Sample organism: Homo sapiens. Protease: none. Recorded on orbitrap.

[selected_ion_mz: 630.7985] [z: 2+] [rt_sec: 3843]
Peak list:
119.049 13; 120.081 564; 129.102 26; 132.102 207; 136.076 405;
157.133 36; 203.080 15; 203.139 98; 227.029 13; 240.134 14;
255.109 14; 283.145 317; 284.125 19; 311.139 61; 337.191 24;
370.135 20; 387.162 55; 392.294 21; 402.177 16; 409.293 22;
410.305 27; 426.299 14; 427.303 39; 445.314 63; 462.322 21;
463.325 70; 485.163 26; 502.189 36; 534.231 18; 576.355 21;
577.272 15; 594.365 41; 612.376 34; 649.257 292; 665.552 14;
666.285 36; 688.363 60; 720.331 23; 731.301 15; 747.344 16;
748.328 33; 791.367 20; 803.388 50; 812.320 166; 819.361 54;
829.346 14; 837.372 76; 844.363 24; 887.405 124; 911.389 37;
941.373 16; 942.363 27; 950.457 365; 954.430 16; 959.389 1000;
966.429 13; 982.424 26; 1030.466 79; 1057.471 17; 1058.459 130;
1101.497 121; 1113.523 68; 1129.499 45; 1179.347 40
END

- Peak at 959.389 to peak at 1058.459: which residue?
  The two peaks differ by 99.070; this matches valine (V), residue mass 99.068.

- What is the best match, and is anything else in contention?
  FYFDRDDVAL (prob. 99%)

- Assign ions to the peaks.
  120.08 -> imm(F); 132.10 -> y1; 136.08 -> imm(Y); 203.14 -> y2; 283.15 -> a2; 311.14 -> b2; 387.16 -> internal-DRD; 502.19 -> internal-DRDD; 534.23 -> internal-FDRD; 688.36 -> y6; 803.39 -> y7; 844.36 -> b6; 941.37 -> b7-H2O; 942.36 -> b7-NH3; 950.46 -> y8; 959.39 -> b7; 1030.47 -> a8; 1058.46 -> b8; 1101.50 -> a9; 1113.52 -> y9; 1129.50 -> b9

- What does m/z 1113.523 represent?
  For m/z 1113.523, the assignment is y9: the last 9 residues (YFDRDDVAL), charge 1+.